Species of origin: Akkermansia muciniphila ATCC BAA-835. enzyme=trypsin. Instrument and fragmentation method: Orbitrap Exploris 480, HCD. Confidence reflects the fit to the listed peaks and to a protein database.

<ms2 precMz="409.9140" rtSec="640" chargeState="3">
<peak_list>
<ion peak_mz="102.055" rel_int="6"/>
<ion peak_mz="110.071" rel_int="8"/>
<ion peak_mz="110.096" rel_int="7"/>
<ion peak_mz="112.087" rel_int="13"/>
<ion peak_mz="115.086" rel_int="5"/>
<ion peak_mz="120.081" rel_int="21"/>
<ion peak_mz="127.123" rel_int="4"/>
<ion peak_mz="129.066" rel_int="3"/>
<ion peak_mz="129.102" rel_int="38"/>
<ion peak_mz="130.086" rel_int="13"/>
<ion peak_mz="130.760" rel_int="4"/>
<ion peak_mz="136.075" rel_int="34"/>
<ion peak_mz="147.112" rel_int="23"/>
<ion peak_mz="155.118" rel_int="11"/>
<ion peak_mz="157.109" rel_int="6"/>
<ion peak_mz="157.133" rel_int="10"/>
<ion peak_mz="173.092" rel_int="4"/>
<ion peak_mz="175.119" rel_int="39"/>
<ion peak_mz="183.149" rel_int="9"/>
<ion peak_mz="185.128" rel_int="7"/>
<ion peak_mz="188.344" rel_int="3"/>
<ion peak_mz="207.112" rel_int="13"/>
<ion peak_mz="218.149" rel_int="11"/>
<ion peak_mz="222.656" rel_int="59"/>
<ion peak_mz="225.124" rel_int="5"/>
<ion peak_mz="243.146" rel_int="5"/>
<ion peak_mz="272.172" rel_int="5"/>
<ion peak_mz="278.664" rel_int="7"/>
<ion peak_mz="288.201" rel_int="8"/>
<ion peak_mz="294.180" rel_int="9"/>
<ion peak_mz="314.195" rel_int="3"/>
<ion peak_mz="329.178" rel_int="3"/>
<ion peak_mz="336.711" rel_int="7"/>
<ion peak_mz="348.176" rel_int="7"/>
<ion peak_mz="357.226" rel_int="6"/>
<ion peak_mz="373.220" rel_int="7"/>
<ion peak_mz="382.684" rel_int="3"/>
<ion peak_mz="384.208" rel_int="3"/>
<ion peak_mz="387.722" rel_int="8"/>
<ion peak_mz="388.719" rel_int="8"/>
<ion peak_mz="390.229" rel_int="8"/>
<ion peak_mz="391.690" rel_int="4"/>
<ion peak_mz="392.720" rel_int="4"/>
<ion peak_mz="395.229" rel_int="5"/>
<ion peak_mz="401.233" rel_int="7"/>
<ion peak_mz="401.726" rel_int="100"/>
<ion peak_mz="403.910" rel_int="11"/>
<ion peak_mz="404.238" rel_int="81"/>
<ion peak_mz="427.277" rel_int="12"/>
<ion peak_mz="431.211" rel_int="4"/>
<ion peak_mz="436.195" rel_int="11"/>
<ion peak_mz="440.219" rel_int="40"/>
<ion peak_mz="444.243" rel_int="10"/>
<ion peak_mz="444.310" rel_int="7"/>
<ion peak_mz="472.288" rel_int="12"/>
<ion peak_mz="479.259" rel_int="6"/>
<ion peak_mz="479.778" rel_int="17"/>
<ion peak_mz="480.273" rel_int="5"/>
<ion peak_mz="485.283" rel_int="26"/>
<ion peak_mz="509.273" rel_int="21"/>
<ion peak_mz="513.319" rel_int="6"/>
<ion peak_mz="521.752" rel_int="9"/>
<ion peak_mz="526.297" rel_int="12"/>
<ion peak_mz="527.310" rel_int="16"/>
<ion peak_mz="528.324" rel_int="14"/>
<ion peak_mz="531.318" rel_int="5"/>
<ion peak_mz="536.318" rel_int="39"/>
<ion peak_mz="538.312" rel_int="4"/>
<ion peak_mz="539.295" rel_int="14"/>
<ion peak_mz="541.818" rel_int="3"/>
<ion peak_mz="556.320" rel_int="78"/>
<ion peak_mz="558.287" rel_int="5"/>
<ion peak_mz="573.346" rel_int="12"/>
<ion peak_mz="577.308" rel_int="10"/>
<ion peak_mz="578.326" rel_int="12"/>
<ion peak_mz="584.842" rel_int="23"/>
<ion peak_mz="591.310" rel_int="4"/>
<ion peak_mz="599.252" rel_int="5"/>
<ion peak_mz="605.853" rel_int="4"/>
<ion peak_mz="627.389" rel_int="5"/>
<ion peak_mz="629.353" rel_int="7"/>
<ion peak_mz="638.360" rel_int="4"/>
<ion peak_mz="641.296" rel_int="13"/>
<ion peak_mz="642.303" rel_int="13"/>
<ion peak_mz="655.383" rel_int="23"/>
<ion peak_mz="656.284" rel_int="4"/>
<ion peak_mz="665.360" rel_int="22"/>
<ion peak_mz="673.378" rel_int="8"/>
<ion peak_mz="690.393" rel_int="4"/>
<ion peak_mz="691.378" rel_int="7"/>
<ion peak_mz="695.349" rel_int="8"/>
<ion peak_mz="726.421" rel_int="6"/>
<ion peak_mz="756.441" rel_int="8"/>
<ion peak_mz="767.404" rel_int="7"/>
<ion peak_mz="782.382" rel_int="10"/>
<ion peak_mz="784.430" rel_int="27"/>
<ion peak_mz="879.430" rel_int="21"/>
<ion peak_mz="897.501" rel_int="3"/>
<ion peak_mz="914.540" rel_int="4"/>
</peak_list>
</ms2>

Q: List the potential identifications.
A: RISQAVELRR [firm, 99%]

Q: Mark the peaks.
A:
102.055	immonium E
112.087	immonium R-NH3
157.109	y1-H2O+
175.119	y1+
222.656	y3++
243.146	b4++
278.664	b5++
314.195	y2-NH3+
336.711	y5++
357.226	b3+
384.208	b7-NH3++
392.720	b7++
403.910	p-H2O+++
404.238	p-NH3+++
427.277	y3-NH3+
479.778	y8++
485.283	b4+
527.310	b9++
528.324	a5+
536.318	y9++
538.312	b5-H2O+
539.295	b5-NH3+
556.320	b5+
573.346	y4+
627.389	a6+
638.360	b6-NH3+
655.383	b6+
726.421	y6-NH3+
756.441	a7+
767.404	b7-NH3+
784.430	b7+
Probable second peptide in the scan: IAYPSHNPEAK, charge 3, m/z 409.54; its peaks: y1+ 147.112, b2+ 185.128, y2+ 218.149, y4+ 444.243, y5+ 558.287, y6+ 695.349, y7+ 782.382, y8+ 879.430